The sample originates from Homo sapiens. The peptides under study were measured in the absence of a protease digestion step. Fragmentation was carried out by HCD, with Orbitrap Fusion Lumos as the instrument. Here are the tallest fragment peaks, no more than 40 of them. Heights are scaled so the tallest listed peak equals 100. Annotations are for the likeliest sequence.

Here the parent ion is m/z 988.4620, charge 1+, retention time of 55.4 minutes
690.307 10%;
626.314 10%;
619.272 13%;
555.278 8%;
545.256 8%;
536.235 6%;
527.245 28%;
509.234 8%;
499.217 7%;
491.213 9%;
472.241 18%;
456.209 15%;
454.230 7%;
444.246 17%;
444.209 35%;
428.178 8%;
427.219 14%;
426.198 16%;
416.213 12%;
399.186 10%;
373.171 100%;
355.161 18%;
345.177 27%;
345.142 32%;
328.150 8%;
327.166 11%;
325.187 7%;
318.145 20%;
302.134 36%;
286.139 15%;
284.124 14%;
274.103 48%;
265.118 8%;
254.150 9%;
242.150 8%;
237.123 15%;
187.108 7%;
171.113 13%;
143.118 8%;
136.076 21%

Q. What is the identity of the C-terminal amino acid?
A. Tyrosine (Y)

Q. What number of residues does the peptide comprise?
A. Number of residues: 9.

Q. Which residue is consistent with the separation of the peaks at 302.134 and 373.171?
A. The step is 71.037; alanine (A) has residue mass 71.037 and matches it.

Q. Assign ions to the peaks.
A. 345.14 (y2), 187.11 (b2), 302.13 (b3), 373.17 (b4), 472.24 (b5), 428.18 (y3-H2O), 499.22 (y4-H2O), 355.16 (b4-H2O), 454.23 (b5-H2O), 626.31 (b7-H2O), 345.18 (a4), 444.25 (a5), 242.15 (internal AVA), 274.10 (internal SDA), 286.14 (internal DAV), 136.08 (Imm-Y)

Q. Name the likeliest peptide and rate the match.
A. VSDAVATYY (99%)

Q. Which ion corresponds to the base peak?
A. m/z: 373.171 | Ion: b4 | Description: the first 4 residues (VSDA), charge 1+

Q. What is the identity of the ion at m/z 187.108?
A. The annotation at m/z 187.108 is b2, which stands for the first 2 residues (VS), charge 1+.